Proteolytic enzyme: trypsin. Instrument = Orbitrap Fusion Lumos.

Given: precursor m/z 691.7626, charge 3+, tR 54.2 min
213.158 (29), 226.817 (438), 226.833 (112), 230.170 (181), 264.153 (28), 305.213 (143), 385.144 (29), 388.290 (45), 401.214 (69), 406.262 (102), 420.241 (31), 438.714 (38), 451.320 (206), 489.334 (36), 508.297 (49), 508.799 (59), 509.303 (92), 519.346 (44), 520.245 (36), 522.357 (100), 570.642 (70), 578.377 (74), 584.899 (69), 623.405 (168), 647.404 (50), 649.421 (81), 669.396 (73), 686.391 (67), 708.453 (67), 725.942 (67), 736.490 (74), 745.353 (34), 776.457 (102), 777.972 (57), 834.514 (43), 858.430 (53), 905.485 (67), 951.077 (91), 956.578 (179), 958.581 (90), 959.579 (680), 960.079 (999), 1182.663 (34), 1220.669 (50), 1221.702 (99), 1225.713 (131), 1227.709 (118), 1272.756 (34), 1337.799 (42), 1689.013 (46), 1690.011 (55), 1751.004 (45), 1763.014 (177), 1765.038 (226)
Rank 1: (tmtpro)-TLQEEK(tmtpro)ITAK(tmtpro) (0.99)
Modified residues: a TMTpro tag on the N-terminus, a TMTpro tag on K6 and a TMTpro tag on K10 | Calculated monoisotopic mass: 2072.2663 Da | Mass error: -0.2 ppm | Share of listed intensity explained: 22% | Cleavages seen: 9 of 9 | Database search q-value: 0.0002
Assignments:
305.213 intact tag
406.262 b(1)
451.320 y(1)
519.346 b(2)
522.357 y(2)
584.899 y(5)++
623.405 y(3)
647.404 b(3)
649.421 y(6)++
669.396 b(6)++
725.942 b(7)++
736.490 y(4)
777.972 y(8)++
834.514 y(9)++
905.485 b(5)
1337.799 b(6)